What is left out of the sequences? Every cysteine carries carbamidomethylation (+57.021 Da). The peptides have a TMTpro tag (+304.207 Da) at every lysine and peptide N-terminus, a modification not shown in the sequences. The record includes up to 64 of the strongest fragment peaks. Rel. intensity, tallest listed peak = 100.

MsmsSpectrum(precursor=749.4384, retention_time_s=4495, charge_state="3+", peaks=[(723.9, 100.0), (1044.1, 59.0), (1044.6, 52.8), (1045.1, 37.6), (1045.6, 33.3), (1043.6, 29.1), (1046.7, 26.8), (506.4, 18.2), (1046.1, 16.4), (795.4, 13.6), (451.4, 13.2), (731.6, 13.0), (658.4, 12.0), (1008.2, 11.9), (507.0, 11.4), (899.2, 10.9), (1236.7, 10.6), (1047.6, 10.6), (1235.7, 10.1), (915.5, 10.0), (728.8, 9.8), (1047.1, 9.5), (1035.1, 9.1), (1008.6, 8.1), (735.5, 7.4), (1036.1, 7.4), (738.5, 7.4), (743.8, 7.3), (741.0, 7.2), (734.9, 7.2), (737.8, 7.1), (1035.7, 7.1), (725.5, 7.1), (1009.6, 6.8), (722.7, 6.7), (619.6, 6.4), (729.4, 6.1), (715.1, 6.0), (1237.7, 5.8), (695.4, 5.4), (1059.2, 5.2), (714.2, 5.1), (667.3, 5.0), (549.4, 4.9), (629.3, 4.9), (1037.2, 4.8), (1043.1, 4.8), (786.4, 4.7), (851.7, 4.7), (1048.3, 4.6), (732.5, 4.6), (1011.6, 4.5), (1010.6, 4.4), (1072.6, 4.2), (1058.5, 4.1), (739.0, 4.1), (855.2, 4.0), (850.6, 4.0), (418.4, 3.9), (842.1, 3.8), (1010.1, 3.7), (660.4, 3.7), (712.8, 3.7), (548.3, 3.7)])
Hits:
#1 LLETTEEDKQK (confidence 85%)
#2 anything else (confidence 15%)
Mods: only the fixed ones | Elemental formula: C80[13C]21H171N17[15N]6O32 | Calculated mass: 2245.2987 Da | Precursor error: -2.4 ppm | Share of listed intensity explained: 8% | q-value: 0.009 | Protein match: tRNA methyltransferase 10 homolog C (TRMT10C, Q7L0Y3) | Residues: 165-175 | Stretches of unproven order: L2-E3, T4-D8, K9-Q10
Identified fragments: b1 at 418.4, y1 at 451.4, y3++ at 506.4, b3 at 660.4, y10++ at 915.5, y3 at 1011.6, b8 at 1235.7

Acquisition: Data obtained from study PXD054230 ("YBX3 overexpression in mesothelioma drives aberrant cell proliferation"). Sample: Homo sapiens. Sample details: material: cultured cells; extract: OOPS interface (RNA-bound proteins); mixed conditions: mesothelioma patient-derived cell lines 7T, 8T, 13T and healthy primary control cells. Proteins were subjected to digestion with trypsin. Fragmentation by CID; spectra measured on Orbitrap Fusion Lumos. Expect fragment mass errors of up to 0.5 m/z.